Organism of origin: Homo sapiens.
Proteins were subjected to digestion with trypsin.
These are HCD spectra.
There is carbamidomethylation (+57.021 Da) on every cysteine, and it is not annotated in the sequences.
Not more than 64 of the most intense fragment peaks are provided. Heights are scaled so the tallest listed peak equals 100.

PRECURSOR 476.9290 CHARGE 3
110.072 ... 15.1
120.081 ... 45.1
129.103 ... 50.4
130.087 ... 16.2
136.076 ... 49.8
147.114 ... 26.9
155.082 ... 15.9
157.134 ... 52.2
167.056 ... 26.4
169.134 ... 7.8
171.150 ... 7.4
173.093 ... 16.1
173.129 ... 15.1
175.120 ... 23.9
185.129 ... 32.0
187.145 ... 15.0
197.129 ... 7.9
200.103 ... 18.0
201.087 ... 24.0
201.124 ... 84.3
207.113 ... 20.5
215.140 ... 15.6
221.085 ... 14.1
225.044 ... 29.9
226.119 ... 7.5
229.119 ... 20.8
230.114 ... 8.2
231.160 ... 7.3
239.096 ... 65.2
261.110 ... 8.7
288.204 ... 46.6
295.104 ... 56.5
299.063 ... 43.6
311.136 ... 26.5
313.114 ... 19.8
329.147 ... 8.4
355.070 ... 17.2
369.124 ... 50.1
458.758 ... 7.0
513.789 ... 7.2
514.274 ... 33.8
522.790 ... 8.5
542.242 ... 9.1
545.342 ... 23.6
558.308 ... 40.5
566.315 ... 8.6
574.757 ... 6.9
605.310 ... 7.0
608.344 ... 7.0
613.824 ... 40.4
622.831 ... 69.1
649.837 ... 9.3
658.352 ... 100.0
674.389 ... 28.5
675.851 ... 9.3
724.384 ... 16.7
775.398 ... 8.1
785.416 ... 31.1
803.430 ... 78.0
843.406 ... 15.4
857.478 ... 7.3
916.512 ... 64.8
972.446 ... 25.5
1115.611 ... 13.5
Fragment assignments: 658.352: y11 2+, 803.430: y6, 622.831: y10 2+, 916.512: y7, 157.134: a2, 129.103: y1-H2O, 558.308: y9 2+, 613.824: y10-H2O 2+, 514.274: y8-NH3 2+, 185.129: b2, 785.416: y6-H2O, 674.389: y5, 147.114: y1, 311.136: internal-EAQ-H2O, 201.087: internal-AE, 545.342: y4, 200.103: internal-AQ, 130.087: y1-NH3, 173.093: internal-AE-CO, 1115.611: y9, 649.837: y11-NH3 2+, 522.790: y8 2+, 329.147: internal-EAQ, 513.789: y8-H2O 2+, 458.758: y7 2+, 608.344: b6-H2O
Call: LAEAQIEELRQ[+0.9840]K (confidence 0.99)
PTMs: deamidation on Q11
Formula: C61H105N17O22
Error: +2.2 ppm
Backbone bonds with an ion: 9 of 11
Protein: Diablo IAP-binding mitochondrial protein (DIABLO, Q9NR28)
Species: Homo sapiens
Residues whose order the peaks leave open: L9-Q11